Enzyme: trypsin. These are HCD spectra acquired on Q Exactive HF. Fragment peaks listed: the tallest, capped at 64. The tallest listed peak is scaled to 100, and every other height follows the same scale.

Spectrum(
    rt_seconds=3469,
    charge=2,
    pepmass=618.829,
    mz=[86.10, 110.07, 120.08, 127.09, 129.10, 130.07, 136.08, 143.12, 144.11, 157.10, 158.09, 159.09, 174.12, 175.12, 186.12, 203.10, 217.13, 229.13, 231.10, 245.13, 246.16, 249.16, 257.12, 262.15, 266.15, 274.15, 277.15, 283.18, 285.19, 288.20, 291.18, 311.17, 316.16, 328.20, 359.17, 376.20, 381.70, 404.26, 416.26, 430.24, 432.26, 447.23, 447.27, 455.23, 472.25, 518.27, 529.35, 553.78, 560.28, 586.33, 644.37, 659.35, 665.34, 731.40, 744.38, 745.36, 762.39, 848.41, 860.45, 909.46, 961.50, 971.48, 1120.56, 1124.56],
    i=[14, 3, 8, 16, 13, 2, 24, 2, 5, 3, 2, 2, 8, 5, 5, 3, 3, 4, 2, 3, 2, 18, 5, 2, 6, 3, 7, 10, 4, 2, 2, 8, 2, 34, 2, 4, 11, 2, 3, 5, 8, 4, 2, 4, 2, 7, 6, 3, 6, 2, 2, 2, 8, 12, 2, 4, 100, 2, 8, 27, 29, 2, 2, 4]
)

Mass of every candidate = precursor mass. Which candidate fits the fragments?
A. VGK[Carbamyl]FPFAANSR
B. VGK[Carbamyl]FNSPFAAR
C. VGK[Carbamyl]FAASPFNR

A, peptide VGK[Carbamyl]FPFAANSR.

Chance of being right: 90%
Interpreted peaks: 120.08 (imm(F)), 129.10 (a2), 157.10 (b2), 158.09 (y1-NH3), 175.12 (y1), 217.13 (internal FP-CO), 229.13 (internal GK[Carbamyl]), 245.13 (internal FP), 257.12 (internal AAN), 262.15 (y2), 311.17 (b3-NH3), 316.16 (internal PFA), 328.20 (b3), 359.17 (y3-NH3), 376.20 (y3), 381.70 (y7²⁺), 447.23 (y4), 455.23 (y8²⁺), 518.27 (y5), 665.34 (y6), 744.38 (y7-H2O), 745.36 (y7-NH3), 762.39 (y7), 909.46 (y8), 1120.56 (y10-NH3)